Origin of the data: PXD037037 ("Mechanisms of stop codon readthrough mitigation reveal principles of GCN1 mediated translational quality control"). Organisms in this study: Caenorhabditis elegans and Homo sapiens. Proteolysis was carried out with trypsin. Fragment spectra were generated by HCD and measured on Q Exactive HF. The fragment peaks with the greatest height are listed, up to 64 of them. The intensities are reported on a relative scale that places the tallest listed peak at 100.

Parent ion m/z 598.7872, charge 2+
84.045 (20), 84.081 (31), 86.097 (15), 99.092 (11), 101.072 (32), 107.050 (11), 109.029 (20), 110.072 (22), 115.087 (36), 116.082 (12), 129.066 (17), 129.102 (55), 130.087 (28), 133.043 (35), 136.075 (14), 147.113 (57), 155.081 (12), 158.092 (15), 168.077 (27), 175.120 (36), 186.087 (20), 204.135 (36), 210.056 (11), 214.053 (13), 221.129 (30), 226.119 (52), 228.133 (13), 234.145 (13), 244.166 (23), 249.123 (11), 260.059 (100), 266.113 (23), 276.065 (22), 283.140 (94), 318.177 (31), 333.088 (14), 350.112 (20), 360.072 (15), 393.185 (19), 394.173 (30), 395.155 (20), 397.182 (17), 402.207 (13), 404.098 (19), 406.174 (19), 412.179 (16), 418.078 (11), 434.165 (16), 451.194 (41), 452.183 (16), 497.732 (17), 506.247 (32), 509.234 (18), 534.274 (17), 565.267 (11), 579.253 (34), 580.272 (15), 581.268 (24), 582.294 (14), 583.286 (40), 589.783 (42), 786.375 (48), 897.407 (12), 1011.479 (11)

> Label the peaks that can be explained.
147.113	y1
204.135	y2
318.177	y3
786.375	y8
1011.479	y10
506.247	y10^2+
186.087	b2
283.140	b3
129.102	y1-H2O
130.087	y1-NH3
583.286	y6-NH3
897.407	y9-NH3
497.732	y10-NH3^2+
168.077	b2-H2O
266.113	b3-NH3
393.185	b4-H2O
394.173	b4-NH3
451.194	b5-NH3
579.253	b6-H2O
101.072	a1
158.092	a2
589.783	parent-H2O^2+
155.081	int GP
226.119	int PQ
397.182	int PGQN
509.234	int PQGEP
84.045	E-H2O immonium
84.081	K-NH3 immonium

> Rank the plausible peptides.
QGPQGEPGQNGK
Reliability: 99%
Other possibilities: none in contention

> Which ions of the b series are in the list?
b2 and b3.

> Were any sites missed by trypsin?
None present.